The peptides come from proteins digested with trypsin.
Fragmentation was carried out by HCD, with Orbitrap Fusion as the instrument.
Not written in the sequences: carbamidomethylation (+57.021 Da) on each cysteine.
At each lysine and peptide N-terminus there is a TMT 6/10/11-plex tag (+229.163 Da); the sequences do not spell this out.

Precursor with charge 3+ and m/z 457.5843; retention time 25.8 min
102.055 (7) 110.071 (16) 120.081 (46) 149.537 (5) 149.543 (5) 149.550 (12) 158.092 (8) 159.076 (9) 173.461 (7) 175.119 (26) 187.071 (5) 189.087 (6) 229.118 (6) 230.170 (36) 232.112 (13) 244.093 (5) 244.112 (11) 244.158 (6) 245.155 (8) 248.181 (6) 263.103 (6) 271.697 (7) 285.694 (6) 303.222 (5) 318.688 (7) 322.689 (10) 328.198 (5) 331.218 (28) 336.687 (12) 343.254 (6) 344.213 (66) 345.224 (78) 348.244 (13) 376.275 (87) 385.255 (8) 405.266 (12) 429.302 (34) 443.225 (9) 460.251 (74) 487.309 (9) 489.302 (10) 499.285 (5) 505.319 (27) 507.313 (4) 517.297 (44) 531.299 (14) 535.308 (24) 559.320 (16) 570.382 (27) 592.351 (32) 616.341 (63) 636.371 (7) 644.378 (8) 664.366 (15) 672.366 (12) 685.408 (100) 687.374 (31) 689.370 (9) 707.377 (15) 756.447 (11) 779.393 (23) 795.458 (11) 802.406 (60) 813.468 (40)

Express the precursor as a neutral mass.
Evaluating 3 × (m/z − 1.00728) gives 1369.731 Da.

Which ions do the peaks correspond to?
376.275: y1 +K, 505.319: y2 +E, 592.351: y3 +S, 707.377: y4 +D, 331.218: b1 +T, 517.297: b2 +W, 664.366: b3 +F, 779.393: b4 +D, 487.309: y2-H2O, 244.158: y2-H2O++, 689.370: y4-H2O, 499.285: b2-H2O, 303.222: a1, 489.302: a2, 636.371: a3, 102.055: imm(E), 120.081: imm(F), 230.170: cleaved tag

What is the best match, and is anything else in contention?
- TWFDSEK, very strong, 99%